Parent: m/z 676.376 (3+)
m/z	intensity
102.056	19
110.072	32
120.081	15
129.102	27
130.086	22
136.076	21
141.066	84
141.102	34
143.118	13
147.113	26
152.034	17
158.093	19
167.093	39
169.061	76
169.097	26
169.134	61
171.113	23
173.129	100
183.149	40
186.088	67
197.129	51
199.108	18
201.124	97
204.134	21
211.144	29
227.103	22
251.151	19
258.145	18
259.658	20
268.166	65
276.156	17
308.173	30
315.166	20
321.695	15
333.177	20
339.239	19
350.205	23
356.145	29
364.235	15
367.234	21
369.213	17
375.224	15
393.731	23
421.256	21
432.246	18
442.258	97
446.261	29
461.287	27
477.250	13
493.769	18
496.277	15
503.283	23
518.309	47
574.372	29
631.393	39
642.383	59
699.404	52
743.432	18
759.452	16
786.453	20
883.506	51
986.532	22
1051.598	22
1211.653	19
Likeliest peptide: ANPILH(cam)IPEELTPVAVEK
How sure: 20%
Next best: ANPILHIPE(cam)ELTPVAVEK [10%]; ANPILHIPEE(cam)LTPVAVEK [10%]
The site of the modification is ambiguous.
Measured neutral mass: 2026.106 Da
Fragment annotation, assuming the first:
102.056	19	imm. E
110.072	32	imm. H
120.081	15	unassigned
129.102	27	y1-H2O
130.086	22	y1-NH3
136.076	21	unassigned
141.066	84	unassigned
141.102	34	unassigned
143.118	13	unassigned
147.113	26	y1
152.034	17	unassigned
158.093	19	a2
167.093	39	unassigned
169.061	76	b2-NH3
169.097	26	unassigned
169.134	61	unassigned
171.113	23	unassigned
173.129	100	unassigned
183.149	40	unassigned
186.088	67	b2
197.129	51	unassigned
199.108	18	unassigned
201.124	97	unassigned
204.134	21	unassigned
211.144	29	unassigned
227.103	22	unassigned
251.151	19	unassigned
258.145	18	y2-H2O
259.658	20	unassigned
268.166	65	int(PVA)
276.156	17	y2
308.173	30	unassigned
315.166	20	unassigned
321.695	15	y6++
333.177	20	unassigned
339.239	19	unassigned
350.205	23	unassigned
356.145	29	int(PEE)
364.235	15	unassigned
367.234	21	int(PVAV)
369.213	17	int(TPVA)
375.224	15	y3
393.731	23	unassigned
421.256	21	int(ILH(cam))
432.246	18	unassigned
442.258	97	unassigned
446.261	29	y4
461.287	27	unassigned
477.250	13	unassigned
493.769	18	unassigned
496.277	15	int(PVAVE)
503.283	23	unassigned
518.309	47	int(PILH(cam))
574.372	29	unassigned
631.393	39	int(PILH(cam)I)
642.383	59	y6
699.404	52	unassigned
743.432	18	y7
759.452	16	unassigned
786.453	20	unassigned
883.506	51	unassigned
986.532	22	unassigned
1051.598	22	unassigned
1211.653	19	y11

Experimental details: Species sampled: Equus caballus. Recorded for this sample: material: synovial fluid; extract: native (no depletion). Proteins were subjected to digestion with trypsin. The spectra were recorded on Q Exactive.